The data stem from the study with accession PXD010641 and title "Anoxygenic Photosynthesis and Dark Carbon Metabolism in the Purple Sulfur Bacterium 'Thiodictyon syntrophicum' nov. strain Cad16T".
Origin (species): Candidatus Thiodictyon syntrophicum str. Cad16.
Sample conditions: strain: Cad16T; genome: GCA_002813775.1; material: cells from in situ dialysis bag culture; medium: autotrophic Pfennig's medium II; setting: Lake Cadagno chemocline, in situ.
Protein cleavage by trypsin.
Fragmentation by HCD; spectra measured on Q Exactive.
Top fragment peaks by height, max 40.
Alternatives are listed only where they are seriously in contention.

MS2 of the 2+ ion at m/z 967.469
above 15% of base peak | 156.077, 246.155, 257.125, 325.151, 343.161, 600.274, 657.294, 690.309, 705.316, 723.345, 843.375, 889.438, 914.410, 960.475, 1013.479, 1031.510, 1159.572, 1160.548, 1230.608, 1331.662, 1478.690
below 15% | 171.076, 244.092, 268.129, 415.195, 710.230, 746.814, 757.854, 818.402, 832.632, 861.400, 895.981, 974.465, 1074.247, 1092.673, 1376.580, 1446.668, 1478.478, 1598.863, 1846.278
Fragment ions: 246.155 is y2 | 705.316 is y6 | 818.402 is y7 | 889.438 is y8 | 960.475 is y9 | 1031.510 is y10 | 1159.572 is y11 | 1230.608 is y12 | 1331.662 is y13 | 1478.690 is y14 | 244.092 is b2 | 343.161 is b3 | 974.465 is b9 | 600.274 is y5-18 | 325.151 is b3-18
Proposed peptides:
- ENVLM[Oxidation]TAQAAALSEQDAR | confident, 99%
Modified residues: oxidation on M5; Elemental formula: C78H132N24O31S; Share of listed intensity explained: 44%; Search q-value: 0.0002; From protein: Cytochrome c4 (THSYN_17090, A0A2K8UAQ7); Residues: 86-103; Protein's organism: Candidatus Thiodictyon; Precursor neutral mass: 1932.923 Da